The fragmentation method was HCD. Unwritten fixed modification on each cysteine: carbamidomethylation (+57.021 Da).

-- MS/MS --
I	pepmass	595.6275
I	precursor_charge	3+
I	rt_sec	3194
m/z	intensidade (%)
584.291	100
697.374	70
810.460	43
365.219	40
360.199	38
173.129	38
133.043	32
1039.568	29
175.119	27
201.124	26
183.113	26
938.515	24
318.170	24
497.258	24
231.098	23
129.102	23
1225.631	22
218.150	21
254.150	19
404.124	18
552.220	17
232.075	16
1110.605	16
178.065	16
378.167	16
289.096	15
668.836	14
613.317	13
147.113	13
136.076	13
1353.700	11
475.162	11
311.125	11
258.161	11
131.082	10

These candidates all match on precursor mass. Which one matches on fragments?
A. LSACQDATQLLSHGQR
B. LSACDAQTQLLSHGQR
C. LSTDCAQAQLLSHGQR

Answer A: LSACQDATQLLSHGQR.

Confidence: 0.99
Identified fragments: 175.119 -> y1, 360.199 -> y3, 497.258 -> y4, 584.291 -> y5, 697.374 -> y6, 810.460 -> y7, 938.515 -> y8, 1039.568 -> y9, 1110.605 -> y10, 1225.631 -> y11, 613.317 -> y11++, 1353.700 -> y12, 201.124 -> b2, 668.836 -> y12-NH3++, 183.113 -> b2-H2O, 254.150 -> b3-H2O, 173.129 -> a2, 232.075 -> internal AC, 289.096 -> internal CQ, 404.124 -> internal CQD, 475.162 -> internal ACQD, 133.043 -> imm(C(cam))